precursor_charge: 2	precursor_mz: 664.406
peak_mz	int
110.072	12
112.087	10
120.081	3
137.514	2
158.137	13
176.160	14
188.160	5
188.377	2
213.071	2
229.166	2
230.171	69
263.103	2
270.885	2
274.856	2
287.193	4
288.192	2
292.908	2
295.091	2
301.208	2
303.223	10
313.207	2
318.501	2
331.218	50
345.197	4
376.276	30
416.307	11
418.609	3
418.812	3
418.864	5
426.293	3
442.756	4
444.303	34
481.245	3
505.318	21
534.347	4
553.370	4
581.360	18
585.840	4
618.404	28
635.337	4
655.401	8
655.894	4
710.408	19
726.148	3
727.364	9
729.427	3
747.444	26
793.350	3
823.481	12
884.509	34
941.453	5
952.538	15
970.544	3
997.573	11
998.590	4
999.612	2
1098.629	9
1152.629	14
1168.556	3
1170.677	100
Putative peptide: [+229.1629]-TIHELEK[+229.1629] (0.99)
Modifications: a TMT 6/10/11-plex tag on the N-terminus and a TMT 6/10/11-plex tag on K7
Molecular formula: C54[13C]8H104N12[15N]2O17
Theoretical neutral mass: 1326.7913 Da
Share of listed intensity explained: 62%
Bond coverage: 6 of 6
Residues the ladder does not order: none
Peaks accounted for: y(1) = 376.28; y(2) = 505.32; y(3) = 618.40; y(4) = 747.44; y(5) = 884.51; y(5)++ = 442.76; y(6) = 997.57; b(1) = 331.22; b(2) = 444.30; b(3) = 581.36; b(4) = 710.41; b(5) = 823.48; b(6) = 952.54; y(4)-H2O = 729.43; b(2)-H2O = 426.29; a(1) = 303.22; a(2) = 416.31; a(3) = 553.37; p-H2O++ = 655.40; p-NH3++ = 655.89; imm(H) = 110.07; cleaved tag = 230.17

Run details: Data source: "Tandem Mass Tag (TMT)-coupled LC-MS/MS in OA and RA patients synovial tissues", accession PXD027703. Sampled organism(s): Homo sapiens. Sample conditions: run type: fraction series; material: synovial tissue; mixed groups: rheumatoid arthritis pools and osteoarthritis pools; extract: high pH reversed-phase peptide fraction. The proteins were cleaved with trypsin. The fragmentation method was HCD, and the measurements were made on Q Exactive.